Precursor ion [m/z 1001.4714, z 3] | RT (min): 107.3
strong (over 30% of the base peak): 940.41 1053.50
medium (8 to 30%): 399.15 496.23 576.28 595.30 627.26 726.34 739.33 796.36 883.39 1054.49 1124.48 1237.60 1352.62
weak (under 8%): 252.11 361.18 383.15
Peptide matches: {"NHMIVMPDADLDQAVDALIGSGYGSAGER": "99%"}
Elemental formula: C126H200N36O45S2 | Monoisotopic mass: 3001.3910 Da | Matched intensity: 92% | Bond coverage: 14 of 28 | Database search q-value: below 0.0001 | Stretches of unproven order: N1-H2, P7-D10, L11-D16, A17-L18, G24-A26, G27-R29
Labelled peaks: b2 at 252.11, y3 at 361.18, b3 at 383.15, PDAD internal at 399.15, b4 at 496.23, y6 at 576.28, b5 at 595.30, PDADLD internal at 627.26, b6 at 726.34, y7 at 739.33, y8 at 796.36, y9 at 883.39, y10 at 940.41, y11 at 1053.50, b10 at 1124.48, y13 at 1237.60

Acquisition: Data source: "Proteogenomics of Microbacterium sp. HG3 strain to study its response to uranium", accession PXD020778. Origin (species): Microbacterium sp. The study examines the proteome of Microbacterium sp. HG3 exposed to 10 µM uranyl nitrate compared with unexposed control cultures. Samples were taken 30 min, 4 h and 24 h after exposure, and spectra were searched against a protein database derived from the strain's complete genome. Conditions of this sample: strain: HG3. The proteins had been digested by trypsin. Instrument: Q Exactive HF.